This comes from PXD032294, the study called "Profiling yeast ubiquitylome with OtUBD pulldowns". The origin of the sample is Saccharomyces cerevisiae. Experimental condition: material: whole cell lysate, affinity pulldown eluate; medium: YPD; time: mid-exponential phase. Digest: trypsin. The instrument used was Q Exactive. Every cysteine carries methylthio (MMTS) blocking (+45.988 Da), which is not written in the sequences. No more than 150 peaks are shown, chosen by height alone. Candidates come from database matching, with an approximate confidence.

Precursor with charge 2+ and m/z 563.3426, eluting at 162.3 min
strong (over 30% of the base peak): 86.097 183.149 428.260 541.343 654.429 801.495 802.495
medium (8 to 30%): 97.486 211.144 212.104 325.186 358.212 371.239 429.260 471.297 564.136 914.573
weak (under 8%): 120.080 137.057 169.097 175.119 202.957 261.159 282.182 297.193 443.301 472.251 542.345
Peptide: (+43.01)-APIFLLGPVR
Match probability: 0.85
Not ruled out: none found
PTMs: carbamylation on the N-terminus; Calculated mass: 1124.6706 Da; Bond coverage: 7 of 9; Protein: Probable transporter AQR1 (AQR1, P53943); Residues: 298-307; Stretches of unproven order: A1-P2, P8-V9
Labelled peaks: 86.097 [Imm-L/I], 120.080 [Imm-F], 175.119 [y1], 183.149 [int(PI-CO)], 211.144 [int(PI)], 212.104 [b2], 261.159 [int(IF)], 297.193 [a3], 325.186 [b3], 358.212 [int(PIF)], 371.239 [y3], 428.260 [y4], 429.260 [y4 13C], 471.297 [int(PIFL)], 472.251 [b4], 541.343 [y5], 542.345 [y5 13C], 654.429 [y6], 801.495 [y7], 802.495 [y7 13C], 914.573 [y8]